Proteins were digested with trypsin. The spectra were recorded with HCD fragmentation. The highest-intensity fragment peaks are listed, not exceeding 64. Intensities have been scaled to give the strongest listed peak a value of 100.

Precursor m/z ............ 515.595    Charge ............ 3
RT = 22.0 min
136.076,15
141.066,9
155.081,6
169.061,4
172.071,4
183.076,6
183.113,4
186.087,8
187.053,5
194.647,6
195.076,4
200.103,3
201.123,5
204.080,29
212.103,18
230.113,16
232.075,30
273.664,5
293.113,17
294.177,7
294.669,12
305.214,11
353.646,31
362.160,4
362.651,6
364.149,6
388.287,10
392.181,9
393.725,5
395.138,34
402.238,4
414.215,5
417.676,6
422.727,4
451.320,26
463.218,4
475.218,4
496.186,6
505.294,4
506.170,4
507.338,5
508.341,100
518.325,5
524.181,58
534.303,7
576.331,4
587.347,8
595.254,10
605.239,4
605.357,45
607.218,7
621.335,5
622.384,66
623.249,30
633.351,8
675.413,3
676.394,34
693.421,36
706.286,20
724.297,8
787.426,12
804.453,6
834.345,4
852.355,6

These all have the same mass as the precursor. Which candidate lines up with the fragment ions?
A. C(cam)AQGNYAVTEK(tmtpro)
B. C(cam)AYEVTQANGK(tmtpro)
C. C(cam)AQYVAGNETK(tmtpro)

(B)

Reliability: 99%
Identified fragments:
| m/z | ion |
|---|---|
| 508.341 | y2 |
| 622.384 | y3 |
| 524.181 | b4 |
| 605.357 | y3-NH3 |
| 693.421 | y4 |
| 676.394 | y4-NH3 |
| 395.138 | b3 |
| 623.249 | b5 |
| 232.075 | b2 |
| 204.080 | a2 |
| 451.320 | y1 |
| 706.286 | b6-H2O |
| 212.103 | internal TQ-H2O |
| 293.113 | internal YE |
| 230.113 | internal TQ |
| 136.076 | immonium Y |
| 305.214 | whole tag |
| 595.254 | a5 |
| 392.181 | internal YEV |
| 724.297 | b6 |
| 186.087 | internal AN |
| 804.453 | y5-NH3 |
| 364.149 | internal AYE |
| 496.186 | a4 |
| 852.355 | b7 |
| 201.123 | internal VT |
| 463.218 | internal AYEV |
| 506.170 | b4-H2O |
| 834.345 | b7-H2O |
| 172.071 | internal NG |
| 605.239 | b5-H2O |
| 183.113 | internal VT-H2O |
| 675.413 | y4-H2O |
| 200.103 | internal QA |